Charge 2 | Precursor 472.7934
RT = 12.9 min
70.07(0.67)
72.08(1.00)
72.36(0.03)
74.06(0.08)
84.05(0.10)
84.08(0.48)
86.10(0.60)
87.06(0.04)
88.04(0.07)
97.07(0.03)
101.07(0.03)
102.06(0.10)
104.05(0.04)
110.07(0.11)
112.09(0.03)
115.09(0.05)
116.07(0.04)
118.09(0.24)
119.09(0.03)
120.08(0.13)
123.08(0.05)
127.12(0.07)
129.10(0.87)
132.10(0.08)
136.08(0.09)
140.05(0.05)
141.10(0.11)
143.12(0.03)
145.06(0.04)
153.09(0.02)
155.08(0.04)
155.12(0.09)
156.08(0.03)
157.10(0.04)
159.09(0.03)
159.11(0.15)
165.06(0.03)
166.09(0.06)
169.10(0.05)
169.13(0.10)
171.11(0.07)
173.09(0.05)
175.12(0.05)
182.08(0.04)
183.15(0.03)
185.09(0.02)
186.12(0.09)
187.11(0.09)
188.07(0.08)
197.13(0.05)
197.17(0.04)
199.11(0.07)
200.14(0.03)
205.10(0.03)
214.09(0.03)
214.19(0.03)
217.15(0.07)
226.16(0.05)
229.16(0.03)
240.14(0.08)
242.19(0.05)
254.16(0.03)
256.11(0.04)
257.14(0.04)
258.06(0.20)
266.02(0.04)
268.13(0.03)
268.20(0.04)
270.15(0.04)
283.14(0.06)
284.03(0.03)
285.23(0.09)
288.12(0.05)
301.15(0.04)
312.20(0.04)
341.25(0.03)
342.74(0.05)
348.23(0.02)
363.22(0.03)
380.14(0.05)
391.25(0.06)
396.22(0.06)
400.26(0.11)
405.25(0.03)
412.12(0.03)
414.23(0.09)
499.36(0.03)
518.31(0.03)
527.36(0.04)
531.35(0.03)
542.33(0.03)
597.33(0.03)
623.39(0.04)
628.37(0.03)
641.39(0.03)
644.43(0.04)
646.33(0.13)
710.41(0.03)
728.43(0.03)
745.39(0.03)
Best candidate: DGKLKVSVV
Confidence in the match: 0.85
Modifications: none
Matched intensity: 36%
Bonds covered: 6 of 8
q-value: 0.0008
Source protein: Putative Vitamin B12 transporter BtuB (NITMOv2_1830, A0A0K2GBC1)
Species: Nitrospira moscoviensis
Measured neutral mass: 943.572 Da
Residues whose order the peaks leave open: D1-K3
Matched peaks:
  118.09 y(1)
  217.15 y(2)
  531.35 y(5)
  644.43 y(6)
  301.15 b(3)
  414.23 b(4)
  542.33 b(5)
  641.39 b(6)
  728.43 b(7)
  283.14 b(3)-H2O
  396.22 b(4)-H2O
  199.11 b(4)-NH3^2
  623.39 b(6)-H2O
  312.20 b(6)-H2O^2
  710.41 b(7)-H2O
  405.25 b(8)-H2O^2
  88.04 a(1)
  145.06 a(2)
  341.25 int LKV
  72.08 immonium V
  84.08 immonium K-NH3
  86.10 immonium L/I

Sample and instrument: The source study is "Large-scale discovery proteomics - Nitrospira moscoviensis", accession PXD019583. Material from Nitrospira moscoviensis was analysed. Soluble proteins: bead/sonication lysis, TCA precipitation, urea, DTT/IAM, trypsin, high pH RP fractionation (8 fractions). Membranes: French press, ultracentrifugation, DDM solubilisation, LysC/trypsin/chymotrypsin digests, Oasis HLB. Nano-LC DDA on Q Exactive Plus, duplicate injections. Experimental condition: strain: M-1; genome: NZ_CP011801.1; material: cells; medium: NOB mineral salts medium with nitrite; setting: membrane bioreactor, steady state; extract: membrane protein fraction (DDM solubilised). Digestion enzyme: chymotrypsin.